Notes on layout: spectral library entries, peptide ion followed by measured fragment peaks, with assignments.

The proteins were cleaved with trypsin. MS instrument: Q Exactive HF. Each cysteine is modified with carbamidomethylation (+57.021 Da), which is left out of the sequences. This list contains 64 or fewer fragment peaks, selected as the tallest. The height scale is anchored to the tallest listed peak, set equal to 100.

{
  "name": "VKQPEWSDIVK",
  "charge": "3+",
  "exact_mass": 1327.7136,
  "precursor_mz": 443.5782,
  "mz_array": [120.08, 129.10, 130.07, 130.09, 132.08, 136.08, 143.12, 147.11, 155.47, 157.13, 159.09, 175.12, 187.14, 199.11, 199.18, 201.12, 207.11, 215.14, 222.12, 227.10, 228.17, 229.12, 235.14, 237.15, 239.15, 240.14, 246.18, 249.16, 257.16, 272.17, 277.67, 285.15, 316.15, 328.82, 356.23, 359.27, 365.69, 376.70, 382.21, 389.15, 417.36, 435.36, 454.25, 474.30, 511.25, 557.32, 561.32, 582.32, 604.81, 658.39, 668.59, 698.33, 747.40, 856.40, 969.46, 973.49, 1243.95],
  "intensity_array": [54.4, 100.0, 21.4, 24.5, 9.5, 71.1, 17.4, 41.3, 6.4, 15.5, 68.4, 25.5, 39.2, 8.4, 10.9, 9.9, 7.3, 9.8, 7.3, 14.3, 10.3, 6.8, 18.3, 5.8, 14.9, 12.3, 19.8, 8.8, 11.9, 8.5, 10.3, 6.4, 17.2, 6.8, 16.8, 8.3, 7.0, 6.6, 11.5, 9.4, 6.9, 6.3, 19.5, 11.3, 9.5, 9.3, 30.6, 7.6, 8.0, 8.3, 6.7, 6.8, 24.8, 7.2, 7.9, 19.1, 7.0],
  "ann": ["", "y1-H2O", "", "y1-NH3", "", "", "", "y1", "", "", "immonium W", "", "", "", "", "", "", "", "", "", "b2", "", "", "", "", "", "y2", "", "", "", "", "", "internal SDI", "", "b3", "y3", "y6-NH3++", "", "", "internal WSD", "", "", "", "y4", "", "", "y5", "b5", "", "", "", "", "y6", "", "", "y8", ""]
}
Match probability: 0.99